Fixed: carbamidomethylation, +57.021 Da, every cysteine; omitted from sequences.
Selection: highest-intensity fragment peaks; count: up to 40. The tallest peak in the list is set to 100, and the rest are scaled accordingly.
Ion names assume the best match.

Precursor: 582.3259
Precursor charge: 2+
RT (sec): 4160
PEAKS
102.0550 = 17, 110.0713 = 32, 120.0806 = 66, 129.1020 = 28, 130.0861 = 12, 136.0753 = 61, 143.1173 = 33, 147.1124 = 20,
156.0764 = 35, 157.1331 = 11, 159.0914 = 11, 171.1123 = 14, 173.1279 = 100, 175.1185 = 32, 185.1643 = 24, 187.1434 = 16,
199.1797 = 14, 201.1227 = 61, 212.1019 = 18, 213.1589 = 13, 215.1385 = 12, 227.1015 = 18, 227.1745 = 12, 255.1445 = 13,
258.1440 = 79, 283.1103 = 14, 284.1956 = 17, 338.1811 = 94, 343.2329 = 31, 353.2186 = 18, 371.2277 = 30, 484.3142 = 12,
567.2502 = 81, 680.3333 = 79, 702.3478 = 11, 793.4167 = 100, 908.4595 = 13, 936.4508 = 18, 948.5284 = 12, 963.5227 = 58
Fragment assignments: [(136.0753, "imm Y"), (143.1173, "internal LG-CO"), (171.1123, "internal LG"), (173.1279, "a(2)"), (175.1185, "y(1)"), (199.1797, "internal IL-CO"), (201.1227, "b(2)"), (227.1745, "internal IL"), (258.1440, "b(3)"), (284.1956, "internal LGI"), (338.1811, "y(2)"), (343.2329, "a(4)"), (353.2186, "b(4)-H2O"), (371.2277, "b(4)"), (484.3142, "b(5)"), (567.2502, "y(5)"), (680.3333, "y(6)"), (793.4167, "y(7)"), (963.5227, "y(9)")]
Putative peptide: SLGILLGGDYR
Confidence in the match: near certain, 99%
Not ruled out: n/a
Modified residues: none
Precursor mass error: +2.3 ppm
Intensity explained: 69%
Source protein: Angiomotin (AMOT, Q4VCS5)
Order not fixed by the main ion series: S1-L2, G7-D9

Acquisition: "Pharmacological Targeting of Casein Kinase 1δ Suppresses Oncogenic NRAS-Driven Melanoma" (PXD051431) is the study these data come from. Derived from Homo sapiens. Conditions of this sample: material: cells; treatment: bait: FLAG-S-USP46; extract: tandem affinity purification (anti-FLAG then S-protein). Digested with trypsin. Data were collected with HCD fragmentation on Q Exactive.